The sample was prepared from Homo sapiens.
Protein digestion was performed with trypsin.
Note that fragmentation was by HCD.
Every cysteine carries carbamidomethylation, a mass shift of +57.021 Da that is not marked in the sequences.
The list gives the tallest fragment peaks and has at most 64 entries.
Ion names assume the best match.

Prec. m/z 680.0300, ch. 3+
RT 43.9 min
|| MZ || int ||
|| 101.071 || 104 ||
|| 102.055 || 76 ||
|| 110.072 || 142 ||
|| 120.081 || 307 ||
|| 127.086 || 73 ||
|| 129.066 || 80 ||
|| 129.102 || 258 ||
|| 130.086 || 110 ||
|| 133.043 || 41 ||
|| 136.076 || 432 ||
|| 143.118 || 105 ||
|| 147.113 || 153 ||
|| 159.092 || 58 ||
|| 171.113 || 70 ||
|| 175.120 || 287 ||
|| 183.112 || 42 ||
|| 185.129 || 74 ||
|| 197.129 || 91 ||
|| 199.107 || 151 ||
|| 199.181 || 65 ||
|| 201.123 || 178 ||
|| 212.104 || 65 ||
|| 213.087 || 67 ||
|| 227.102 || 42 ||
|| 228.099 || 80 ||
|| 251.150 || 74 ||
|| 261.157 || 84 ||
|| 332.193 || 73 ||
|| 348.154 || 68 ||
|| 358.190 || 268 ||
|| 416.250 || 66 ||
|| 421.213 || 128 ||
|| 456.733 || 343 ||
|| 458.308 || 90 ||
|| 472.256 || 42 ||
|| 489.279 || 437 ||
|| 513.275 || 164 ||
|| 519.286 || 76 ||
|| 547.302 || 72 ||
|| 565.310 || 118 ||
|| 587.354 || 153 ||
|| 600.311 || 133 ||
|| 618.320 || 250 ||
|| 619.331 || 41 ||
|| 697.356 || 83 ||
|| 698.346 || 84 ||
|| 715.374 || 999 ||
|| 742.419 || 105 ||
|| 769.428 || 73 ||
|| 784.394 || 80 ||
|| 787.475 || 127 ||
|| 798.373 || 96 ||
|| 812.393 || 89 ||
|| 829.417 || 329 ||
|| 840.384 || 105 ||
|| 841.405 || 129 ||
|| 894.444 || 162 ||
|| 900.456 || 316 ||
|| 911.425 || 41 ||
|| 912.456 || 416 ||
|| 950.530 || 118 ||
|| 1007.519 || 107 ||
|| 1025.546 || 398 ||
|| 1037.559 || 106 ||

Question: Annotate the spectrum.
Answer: {"175.120": "y1", "489.279": "y5", "618.320": "y6", "715.374": "y7", "358.190": "y7++", "829.417": "y8", "900.456": "y9", "171.113": "b1", "565.310": "b5", "421.213": "b7++", "912.456": "b8", "456.733": "b8++", "1025.546": "b9", "513.275": "b9++", "472.256": "y5-NH3", "600.311": "y6-H2O", "697.356": "y7-H2O", "698.346": "y7-NH3", "812.393": "y8-NH3", "547.302": "b5-H2O", "894.444": "b8-H2O", "143.118": "a1", "185.129": "int AL", "199.107": "int PE-CO", "212.104": "int NP", "227.102": "int PE", "251.150": "int HI", "348.154": "int FEA", "102.055": "imm(E)", "110.072": "imm(H)", "120.081": "imm(F)"}

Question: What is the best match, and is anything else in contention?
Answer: [+42.0106]-KGSHIFEALLANPEGSGLR [99%]

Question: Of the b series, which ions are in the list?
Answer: b1, b5, b7, b8 and b9.

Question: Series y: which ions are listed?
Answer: y1, y5, y6, y7, y8 and y9.

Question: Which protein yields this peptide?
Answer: Transmembrane and coiled-coil domain-containing protein 2 (TMCO2, Q7Z6W1), residues 94 to 112.